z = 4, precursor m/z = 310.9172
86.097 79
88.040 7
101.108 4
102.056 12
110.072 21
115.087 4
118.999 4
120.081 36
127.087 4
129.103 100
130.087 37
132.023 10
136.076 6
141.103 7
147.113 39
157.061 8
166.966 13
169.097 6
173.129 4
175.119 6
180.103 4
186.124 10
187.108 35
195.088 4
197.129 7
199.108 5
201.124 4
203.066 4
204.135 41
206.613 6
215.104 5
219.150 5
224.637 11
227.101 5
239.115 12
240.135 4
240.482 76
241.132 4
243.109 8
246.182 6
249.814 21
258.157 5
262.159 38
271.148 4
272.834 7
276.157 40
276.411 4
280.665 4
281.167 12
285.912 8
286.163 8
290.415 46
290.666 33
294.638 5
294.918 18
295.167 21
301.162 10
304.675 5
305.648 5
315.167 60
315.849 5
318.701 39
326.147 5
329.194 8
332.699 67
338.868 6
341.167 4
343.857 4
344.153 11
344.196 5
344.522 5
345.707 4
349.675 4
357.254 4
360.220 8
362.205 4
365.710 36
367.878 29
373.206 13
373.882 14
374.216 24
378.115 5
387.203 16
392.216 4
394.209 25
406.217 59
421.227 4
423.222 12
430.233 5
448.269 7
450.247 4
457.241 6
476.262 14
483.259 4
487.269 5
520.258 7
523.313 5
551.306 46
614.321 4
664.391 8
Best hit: GSRLHLM[+15.9949]PEGK
Probability correct: 99%
Molecular formula: C52H89N17O16S; Precursor mass error: +0.2 ppm; Cleavages seen: 6 of 10; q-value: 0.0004; From protein: Serine hydrolase BPHL (Bphl, Q8R164); Observed mass: 1239.640 Da; Residues the ladder does not order: G1-R3, L4-H5, P8-E9
Matched peaks: {"86.097": "immonium L/I", "101.108": "immonium K", "102.056": "immonium E", "110.072": "immonium H", "129.103": "y1-H2O", "130.087": "y1-NH3", "147.113": "y1", "186.124": "y2-H2O", "187.108": "y2-NH3", "204.135": "y2", "206.613": "y4-H2O++", "271.148": "b7+++", "276.157": "b5++", "294.918": "precursor-CH4SO++++", "295.167": "precursor-CH4SO++++ M+1", "301.162": "b3", "315.167": "y3-H2O", "332.699": "b6++", "406.217": "b7++", "430.233": "y4", "523.313": "a5", "551.306": "b5", "664.391": "b6"}

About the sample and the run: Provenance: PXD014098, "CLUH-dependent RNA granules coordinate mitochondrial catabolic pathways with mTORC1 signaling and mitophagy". organism=Mus musculus. Sample details: material: primary hepatocytes; genotype: liver-specific Cluh knockout. Digestion protease: trypsin. The measurements used Q Exactive as the mass spectrometer and HCD for fragmentation.